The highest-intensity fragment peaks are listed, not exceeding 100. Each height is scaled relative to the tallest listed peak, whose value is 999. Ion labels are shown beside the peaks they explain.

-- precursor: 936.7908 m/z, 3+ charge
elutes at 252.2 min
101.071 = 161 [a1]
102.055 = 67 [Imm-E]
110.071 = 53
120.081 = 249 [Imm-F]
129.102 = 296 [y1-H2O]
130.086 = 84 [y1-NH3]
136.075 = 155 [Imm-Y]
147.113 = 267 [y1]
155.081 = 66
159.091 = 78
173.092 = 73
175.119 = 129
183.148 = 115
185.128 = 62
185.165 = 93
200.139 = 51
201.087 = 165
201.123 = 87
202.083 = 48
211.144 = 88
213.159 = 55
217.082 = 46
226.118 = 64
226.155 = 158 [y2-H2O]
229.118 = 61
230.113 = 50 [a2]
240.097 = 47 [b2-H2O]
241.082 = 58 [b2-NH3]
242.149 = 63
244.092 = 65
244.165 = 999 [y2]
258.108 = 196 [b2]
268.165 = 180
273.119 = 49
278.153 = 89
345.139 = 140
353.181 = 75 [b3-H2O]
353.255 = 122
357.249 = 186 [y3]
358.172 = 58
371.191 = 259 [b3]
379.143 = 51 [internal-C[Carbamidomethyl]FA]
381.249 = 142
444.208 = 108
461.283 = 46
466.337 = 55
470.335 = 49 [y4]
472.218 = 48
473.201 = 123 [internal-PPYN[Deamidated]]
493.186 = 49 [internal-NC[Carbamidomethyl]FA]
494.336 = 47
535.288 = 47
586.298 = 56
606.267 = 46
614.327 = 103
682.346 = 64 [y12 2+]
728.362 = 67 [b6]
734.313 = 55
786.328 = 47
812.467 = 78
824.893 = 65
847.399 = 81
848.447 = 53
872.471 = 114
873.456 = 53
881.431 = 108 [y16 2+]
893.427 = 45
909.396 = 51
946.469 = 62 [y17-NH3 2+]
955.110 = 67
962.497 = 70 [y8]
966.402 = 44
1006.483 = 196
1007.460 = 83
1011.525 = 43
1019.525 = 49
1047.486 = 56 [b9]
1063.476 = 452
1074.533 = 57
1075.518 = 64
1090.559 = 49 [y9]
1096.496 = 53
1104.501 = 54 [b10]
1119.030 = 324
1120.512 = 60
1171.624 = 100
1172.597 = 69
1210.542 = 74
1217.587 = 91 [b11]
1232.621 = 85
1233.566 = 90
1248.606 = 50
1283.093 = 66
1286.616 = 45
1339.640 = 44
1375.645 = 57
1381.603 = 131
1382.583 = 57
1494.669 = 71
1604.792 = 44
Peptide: QELPPYN[Deamidated]GFGLVEDSAQNC[Carbamidomethyl]FALIPK (confidence 99%)
PTMs: deamidation on N7 and carbamidomethylation on C19
Theoretical neutral mass: 2807.3476 Da
Error: +1.0 ppm
Explained intensity: 41%
Backbone bonds with an ion: 13 of 24
From protein: EF-hand domain-containing protein 1 (EFHC1, Q5JVL4)
Position in protein: 379-403
Neutral mass: 2807.351 Da

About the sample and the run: The sample analysed here came from Homo sapiens. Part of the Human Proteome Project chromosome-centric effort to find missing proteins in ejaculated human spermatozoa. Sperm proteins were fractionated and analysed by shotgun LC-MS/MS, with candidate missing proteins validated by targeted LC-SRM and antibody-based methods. The sample: material: ejaculated spermatozoa. For digestion, trypsin was used. Method used for fragmentation: HCD.